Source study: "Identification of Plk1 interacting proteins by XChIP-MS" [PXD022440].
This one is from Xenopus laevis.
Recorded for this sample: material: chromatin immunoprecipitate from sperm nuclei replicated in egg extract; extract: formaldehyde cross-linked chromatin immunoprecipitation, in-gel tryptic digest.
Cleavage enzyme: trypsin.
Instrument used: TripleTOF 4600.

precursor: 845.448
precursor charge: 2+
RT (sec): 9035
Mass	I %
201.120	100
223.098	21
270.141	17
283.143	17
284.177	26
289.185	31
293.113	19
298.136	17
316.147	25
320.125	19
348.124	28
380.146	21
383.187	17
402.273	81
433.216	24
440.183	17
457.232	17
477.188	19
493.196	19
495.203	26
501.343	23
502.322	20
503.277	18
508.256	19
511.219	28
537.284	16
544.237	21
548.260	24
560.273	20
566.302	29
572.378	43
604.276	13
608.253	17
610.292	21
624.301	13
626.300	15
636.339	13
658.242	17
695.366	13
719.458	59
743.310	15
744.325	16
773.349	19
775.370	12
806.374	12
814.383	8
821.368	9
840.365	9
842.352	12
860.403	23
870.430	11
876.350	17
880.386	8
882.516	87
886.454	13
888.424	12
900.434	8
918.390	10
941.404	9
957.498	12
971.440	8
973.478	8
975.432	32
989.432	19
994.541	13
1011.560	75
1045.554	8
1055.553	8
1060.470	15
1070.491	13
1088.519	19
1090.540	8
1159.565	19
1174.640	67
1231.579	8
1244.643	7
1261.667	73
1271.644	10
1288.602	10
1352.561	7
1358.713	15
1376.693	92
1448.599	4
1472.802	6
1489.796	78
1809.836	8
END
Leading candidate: TVLDSYEYFAVLAAK - 99%
PTMs: none
Monoisotopic mass: 1688.8661 Da
Share of listed intensity explained: 43%
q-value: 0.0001
Source protein: Small ribosomal subunit protein uS10m (XELAEV_18041327mg, A0A974C395)
Protein positions: 89-103
Protein's organism: Xenopus laevis
Peak annotations: b2 (201.120), y3 (289.185), int. SYE (380.146), y4 (402.273), int. EYF (440.183), y5 (501.343), int. EYFA (511.219), y6 (572.378), y7 (719.458), y8 (882.516), b8 (971.440), y9-NH3 (994.541), y9 (1011.560), y10 (1174.640), y11-NH3 (1244.643), y11 (1261.667), b11 (1288.602), y12 (1376.693)